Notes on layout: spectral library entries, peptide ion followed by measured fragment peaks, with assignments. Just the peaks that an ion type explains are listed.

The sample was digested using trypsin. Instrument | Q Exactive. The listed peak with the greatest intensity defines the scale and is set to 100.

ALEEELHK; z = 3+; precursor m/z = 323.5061
(102.055 39) "E immonium"
(110.071 100) "H immonium"
(129.102 18) "y1-H2O"
(130.086 19) "y1-NH3"
(147.112 20) "y1"
(157.133 74) "a2"
(185.128 10) "b2"
(266.160 30) "y2-H2O"
(284.171 42) "y2"
(319.167 8) "y5-H2O^2+"
(380.194 10) "ELH internal"
(397.256 14) "y3"
(526.297 12) "y4"
(637.328 7) "y5-H2O"
(655.339 14) "y5"
(766.365 24) "y6-H2O"
(784.380 12) "y6"
Estimated confidence: 99%